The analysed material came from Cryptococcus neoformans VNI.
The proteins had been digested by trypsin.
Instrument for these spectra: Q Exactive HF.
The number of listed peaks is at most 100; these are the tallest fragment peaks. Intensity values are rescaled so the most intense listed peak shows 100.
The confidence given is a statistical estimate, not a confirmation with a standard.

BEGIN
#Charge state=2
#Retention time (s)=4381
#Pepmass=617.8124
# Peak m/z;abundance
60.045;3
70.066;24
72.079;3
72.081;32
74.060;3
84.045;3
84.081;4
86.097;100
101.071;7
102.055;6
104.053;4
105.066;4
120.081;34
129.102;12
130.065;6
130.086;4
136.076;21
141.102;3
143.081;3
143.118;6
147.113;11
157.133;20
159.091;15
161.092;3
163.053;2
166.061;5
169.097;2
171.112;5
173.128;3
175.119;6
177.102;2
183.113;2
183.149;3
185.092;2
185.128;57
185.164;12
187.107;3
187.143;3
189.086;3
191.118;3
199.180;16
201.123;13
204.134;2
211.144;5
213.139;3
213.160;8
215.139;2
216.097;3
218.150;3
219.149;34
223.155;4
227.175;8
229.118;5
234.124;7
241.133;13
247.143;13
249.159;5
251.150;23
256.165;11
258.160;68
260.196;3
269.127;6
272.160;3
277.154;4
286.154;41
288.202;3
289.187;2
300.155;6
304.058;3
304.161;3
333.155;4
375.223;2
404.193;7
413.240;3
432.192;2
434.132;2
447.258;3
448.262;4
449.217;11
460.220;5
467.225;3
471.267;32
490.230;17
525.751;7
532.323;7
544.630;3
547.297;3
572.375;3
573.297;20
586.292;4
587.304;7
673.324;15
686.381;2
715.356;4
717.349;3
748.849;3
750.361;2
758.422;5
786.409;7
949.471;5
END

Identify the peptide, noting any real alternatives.
WVYLSDPAQR
Probability correct: 0.99

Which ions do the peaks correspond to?
- 60.045: imm. S
- 70.066: imm. P
- 72.081: imm. V
- 84.045: imm. Q-NH3
- 86.097: imm. L/I
- 101.071: imm. Q
- 136.076: imm. Y
- 159.091: imm. W
- 175.119: y_1
- 258.160: a_2
- 286.154: b_2
- 449.217: b_3
- 471.267: y_4
- 586.292: y_5
- 673.324: y_6
- 786.409: y_7
- 949.471: y_8

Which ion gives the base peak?
Assignment for m/z 86.097: imm. L/I, i.e. the immonium ion of leucine or isoleucine.